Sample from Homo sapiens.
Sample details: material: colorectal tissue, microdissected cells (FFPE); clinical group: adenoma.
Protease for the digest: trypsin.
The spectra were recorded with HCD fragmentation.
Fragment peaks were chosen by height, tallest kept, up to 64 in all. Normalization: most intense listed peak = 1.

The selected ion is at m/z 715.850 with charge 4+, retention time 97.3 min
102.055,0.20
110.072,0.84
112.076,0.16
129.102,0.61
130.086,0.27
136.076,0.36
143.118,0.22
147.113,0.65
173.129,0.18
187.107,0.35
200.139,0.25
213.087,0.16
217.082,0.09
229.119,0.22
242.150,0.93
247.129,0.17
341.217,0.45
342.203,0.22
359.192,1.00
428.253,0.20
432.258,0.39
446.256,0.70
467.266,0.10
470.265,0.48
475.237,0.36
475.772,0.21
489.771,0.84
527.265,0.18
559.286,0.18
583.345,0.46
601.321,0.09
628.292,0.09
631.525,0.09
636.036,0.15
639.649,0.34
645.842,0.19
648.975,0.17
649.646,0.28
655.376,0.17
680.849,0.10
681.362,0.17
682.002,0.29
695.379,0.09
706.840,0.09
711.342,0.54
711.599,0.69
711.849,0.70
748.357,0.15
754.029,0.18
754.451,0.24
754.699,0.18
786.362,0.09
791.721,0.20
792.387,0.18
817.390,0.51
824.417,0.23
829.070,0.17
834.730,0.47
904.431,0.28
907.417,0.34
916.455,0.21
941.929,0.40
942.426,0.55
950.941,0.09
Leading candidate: [Acetyl]-GKIDAKVHSPSGAVEEC[Carbamidomethyl]HVSELEPDK
Confidence: 99%
Not ruled out: -
Calculated mass: 2859.3709 Da | Matched intensity: 66% | Cleavages seen: 15 of 25 | Source protein: Filamin-B (FLNB, O75369) | Residues: 2317-2342 | Organism: Homo sapiens | Observed mass: 2859.371 Da | Order taken from the database: G1-I3, D4-K6, P10-A13, S20-E21, P24-D25
Fragment assignments:
* 359.192 = y3
* 489.771 = b9^2+
* 110.072 = imm. H
* 446.256 = b8^2+
* 711.849 = p-NH3^4+ isotope
* 711.599 = p-NH3^4+
* 147.113 = y1
* 129.102 = y1-H2O
* 942.426 = y17^2+ isotope
* 711.342 = p-H2O^4+
* 817.390 = y7
* 834.730 = b23^3+
* 341.217 = b3
* 941.929 = y17^2+
* 187.107 = int. VS
* 682.002 = b19^3+
* 904.431 = b17^2+
* 130.086 = y1-NH3
* 200.139 = a2
* 754.451 = b7
* 824.417 = b16^2+
* 229.119 = int. ID
* 916.455 = y8
* 102.055 = imm. E
* 428.253 = int. KIDA
* 791.721 = b22^3+
* 645.842 = b13^2+
* 754.029 = b21^3+
* 527.265 = y9^2+
* 648.975 = b18^3+
* 655.376 = b6
* 213.087 = int. PD
* 601.321 = y5
* 217.082 = int. SE
* 695.379 = b14^2+
* 628.292 = y17^3+